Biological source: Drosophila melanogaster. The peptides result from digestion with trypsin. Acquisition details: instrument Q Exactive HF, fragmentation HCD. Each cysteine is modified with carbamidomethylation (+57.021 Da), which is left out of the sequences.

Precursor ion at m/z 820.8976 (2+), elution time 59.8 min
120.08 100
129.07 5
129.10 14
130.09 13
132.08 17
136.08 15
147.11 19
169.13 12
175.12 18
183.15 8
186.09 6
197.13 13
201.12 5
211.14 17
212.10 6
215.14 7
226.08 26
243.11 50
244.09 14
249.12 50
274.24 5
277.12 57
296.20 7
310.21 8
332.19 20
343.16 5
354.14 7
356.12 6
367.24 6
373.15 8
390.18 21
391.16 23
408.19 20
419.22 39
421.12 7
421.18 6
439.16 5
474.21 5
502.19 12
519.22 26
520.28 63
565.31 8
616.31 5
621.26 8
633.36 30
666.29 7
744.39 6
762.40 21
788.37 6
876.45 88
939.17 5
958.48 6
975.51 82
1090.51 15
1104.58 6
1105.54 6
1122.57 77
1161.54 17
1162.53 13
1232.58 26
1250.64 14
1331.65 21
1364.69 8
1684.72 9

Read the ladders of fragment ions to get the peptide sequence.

Precursor m/z = 820.8976, charge = 2+, neutral mass = 1639.781 Da.

y fragments, read from the C-terminus, starting with one water and one proton (19.018):
y1 147.11: +128.09 = K
y3 332.19: +185.08 = a gap that could be A + N, or G + Q
y4 419.22: +87.03 = S
y5 520.28: +101.06 = T
y6 633.36: +113.08 = L/I
y7 762.40: +129.04 = E
y8 876.45: +114.05 = N
y9 975.51: +99.06 = V
y10 1122.57: +147.06 = F
y11 1250.64: +128.07 = Q
y12 1364.69: +114.05 = N
How far from the last y ion to MH+? 276.10 = a gap that could be E + F, or E + M(+15.99)

Reading from the N-terminal end, the b series starts at a proton (1.007):
b2 277.12: +276.11 = a gap that could be E + F
b3 391.16: +114.04 = N
b4 519.22: +128.06 = Q
b5 666.29: +147.07 = F

Reading, N- to C-terminus: [276.11]NQFVNELTS[185.08]K (unresolved stretches are given as masses). L = Leu or Ile.

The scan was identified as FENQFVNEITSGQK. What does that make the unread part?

FE accounts for the 276.11 gap (calc. 276.111).
GQ accounts for the 185.08 gap (calc. 185.080).
The peptide's calculated mass is 1639.784 Da.

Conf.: 0.99
Peak annotations: imm. F (120.08), y1-H2O (129.10), y1-NH3 (130.09), y1 (147.11), int(IT-H2O) (197.13), int(IT) (215.14), int(EN-H2O) (226.08), int(NQ) (243.11), int(EN) (244.09), a2 (249.12), b2 (277.12), y3 (332.19), int(VNE) (343.16), b3-H2O (373.15), int(NQF) (390.18), b3 (391.16), y4 (419.22), b4-NH3 (502.19), b4 (519.22), y5 (520.28), y6 (633.36), b5 (666.29), y7-H2O (744.39), y7 (762.40), y8 (876.45), y9-NH3 (958.48), y9 (975.51), y10-H2O (1104.58), y10-NH3 (1105.54), y10 (1122.57), y11 (1250.64), y12 (1364.69)
Likely interfering peptide: LPVVAATIYCNTYR (2+, m/z 820.93): y1 (175.12), b2 (211.14), b3 (310.21), y8 (1090.51), y9 (1161.54), y10 (1232.58), y11 (1331.65)